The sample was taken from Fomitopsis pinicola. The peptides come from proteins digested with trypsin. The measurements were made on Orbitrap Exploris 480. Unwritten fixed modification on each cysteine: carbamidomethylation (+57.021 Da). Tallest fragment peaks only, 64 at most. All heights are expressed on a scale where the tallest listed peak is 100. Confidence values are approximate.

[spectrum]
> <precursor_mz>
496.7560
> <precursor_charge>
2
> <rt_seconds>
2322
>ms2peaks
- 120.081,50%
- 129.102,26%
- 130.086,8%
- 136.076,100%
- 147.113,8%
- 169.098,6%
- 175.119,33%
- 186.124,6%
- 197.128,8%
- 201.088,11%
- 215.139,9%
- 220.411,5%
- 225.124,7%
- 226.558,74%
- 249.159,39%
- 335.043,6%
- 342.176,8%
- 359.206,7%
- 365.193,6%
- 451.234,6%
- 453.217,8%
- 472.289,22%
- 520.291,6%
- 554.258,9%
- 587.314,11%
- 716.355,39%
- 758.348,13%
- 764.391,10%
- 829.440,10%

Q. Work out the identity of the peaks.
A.
- 175.119: y1 +R
- 359.206: y3 +PS
- 472.289: y4 +L
- 587.314: y5 +D
- 716.355: y6 +E
- 829.440: y7 +L
- 342.176: y3-NH3
- 249.159: a2
- 136.076: imm Y

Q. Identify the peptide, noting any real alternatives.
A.
  YLEDLPSR	99%

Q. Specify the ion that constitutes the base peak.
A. m/z: 136.076 | Ion: imm Y | Description: the immonium ion of tyrosine

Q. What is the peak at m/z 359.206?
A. Ion y3 is the peak at m/z 359.206: the last 3 residues (PSR), charge 1+.

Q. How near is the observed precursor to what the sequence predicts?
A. Against the calculated m/z of 496.7560, the error is 0.0 ppm.